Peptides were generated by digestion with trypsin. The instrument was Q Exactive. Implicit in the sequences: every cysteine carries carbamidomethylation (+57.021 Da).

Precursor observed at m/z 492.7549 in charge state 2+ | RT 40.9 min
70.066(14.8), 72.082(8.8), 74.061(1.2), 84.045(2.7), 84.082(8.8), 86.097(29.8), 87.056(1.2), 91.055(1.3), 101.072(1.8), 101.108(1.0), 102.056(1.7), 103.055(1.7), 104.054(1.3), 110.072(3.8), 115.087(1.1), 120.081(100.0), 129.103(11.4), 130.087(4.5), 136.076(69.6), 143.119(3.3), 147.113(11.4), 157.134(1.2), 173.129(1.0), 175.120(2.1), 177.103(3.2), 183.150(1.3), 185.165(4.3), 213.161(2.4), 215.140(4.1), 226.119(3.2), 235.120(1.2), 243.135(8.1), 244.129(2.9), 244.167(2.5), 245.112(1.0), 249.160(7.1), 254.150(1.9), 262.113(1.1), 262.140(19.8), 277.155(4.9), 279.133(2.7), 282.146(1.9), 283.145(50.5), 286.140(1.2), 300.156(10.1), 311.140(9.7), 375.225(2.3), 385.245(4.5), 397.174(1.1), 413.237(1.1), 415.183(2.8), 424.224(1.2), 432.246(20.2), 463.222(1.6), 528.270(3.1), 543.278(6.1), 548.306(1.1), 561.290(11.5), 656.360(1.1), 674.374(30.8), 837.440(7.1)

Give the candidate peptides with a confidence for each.
FYLEGIDK
Confidence: almost certain

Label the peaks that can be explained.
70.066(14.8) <unknown>, 72.082(8.8) <unknown>, 74.061(1.2) <unknown>, 84.045(2.7) <imm. E-H2O>, 84.082(8.8) <imm. K-NH3>, 86.097(29.8) <imm. L/I>, 87.056(1.2) <unknown>, 91.055(1.3) <unknown>, 101.072(1.8) <unknown>, 101.108(1.0) <imm. K>, 102.056(1.7) <imm. E>, 103.055(1.7) <unknown>, 104.054(1.3) <unknown>, 110.072(3.8) <unknown>, 115.087(1.1) <unknown>, 120.081(100.0) <imm. F>, 129.103(11.4) <y1-H2O>, 130.087(4.5) <y1-NH3>, 136.076(69.6) <imm. Y>, 143.119(3.3) <unknown>, 147.113(11.4) <y1>, 157.134(1.2) <unknown>, 173.129(1.0) <unknown>, 175.120(2.1) <unknown>, 177.103(3.2) <unknown>, 183.150(1.3) <unknown>, 185.165(4.3) <unknown>, 213.161(2.4) <unknown>, 215.140(4.1) <internal-LE-CO>, 226.119(3.2) <unknown>, 235.120(1.2) <unknown>, 243.135(8.1) <internal-LE>, 244.129(2.9) <y2-H2O>, 244.167(2.5) <unknown>, 245.112(1.0) <y2-NH3>, 249.160(7.1) <internal-YL-CO>, 254.150(1.9) <unknown>, 262.113(1.1) <unknown>, 262.140(19.8) <y2>, 277.155(4.9) <internal-YL>, 279.133(2.7) <unknown>, 282.146(1.9) <internal-LEG-H2O>, 283.145(50.5) <a2>, 286.140(1.2) <internal-GID>, 300.156(10.1) <internal-LEG>, 311.140(9.7) <b2>, 375.225(2.3) <y3>, 385.245(4.5) <unknown>, 397.174(1.1) <unknown>, 413.237(1.1) <unknown>, 415.183(2.8) <internal-EGID>, 424.224(1.2) <b3>, 432.246(20.2) <y4>, 463.222(1.6) <internal-YLEG>, 528.270(3.1) <unknown>, 543.278(6.1) <y5-H2O>, 548.306(1.1) <unknown>, 561.290(11.5) <y5>, 656.360(1.1) <y6-H2O>, 674.374(30.8) <y6>, 837.440(7.1) <y7>